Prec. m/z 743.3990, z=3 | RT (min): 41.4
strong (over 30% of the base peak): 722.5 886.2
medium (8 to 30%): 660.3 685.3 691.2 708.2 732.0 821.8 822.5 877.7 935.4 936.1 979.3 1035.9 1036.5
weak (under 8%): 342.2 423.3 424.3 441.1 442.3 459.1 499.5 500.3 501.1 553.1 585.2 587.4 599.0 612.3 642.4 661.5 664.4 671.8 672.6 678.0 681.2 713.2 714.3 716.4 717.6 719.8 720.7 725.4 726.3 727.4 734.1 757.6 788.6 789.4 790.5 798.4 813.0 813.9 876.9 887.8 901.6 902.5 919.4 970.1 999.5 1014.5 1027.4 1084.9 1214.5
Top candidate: M[Oxidation]NLRPEEISQIIKNEIER, probable
Modified residues: oxidation on M1
Elemental formula: C94H162N28O32S
Precursor mass error: +5.4 ppm
Intensity explained: 27%
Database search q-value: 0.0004
Protein: ATP synthase subunit alpha (atpA_2, A0A1F2PFK5)
Location: 1-18
Taxon: Acetobacterium wieringae
Measured neutral mass: 2227.175 Da
Marked peaks: 660.3 is y5; 788.6 is y6; 901.6 is y7; 1014.5 is y8; 886.2 is b7; 999.5 is b8; 1214.5 is b10; 661.5 is y5 13C; 789.4 is y6 13C

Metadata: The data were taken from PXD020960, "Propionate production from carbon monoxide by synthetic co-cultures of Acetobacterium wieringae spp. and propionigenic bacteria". Species in the dataset: Acetobacterium wieringae and Anaerotignum neopropionicum DSM 3847. The sample: strain: Acetobacterium wieringae strain JM + Anaerotignum neopropionicum DSM 3847; material: cell pellet; treatment: carbon monoxide with 20 mM acetate; medium: basal medium with 1 mM formate, 0.1 g/L yeast extract, 20 mM acetate, CO/N2/CO2 (50:30:20) headspace; time: day 15; extract: SDS lysate, in-gel trypsin digest; fraction: gel slice 1. Peptides were produced with trypsin as the protease. These are CID spectra acquired on LTQ Orbitrap. Expect fragment mass errors of up to 0.5 m/z.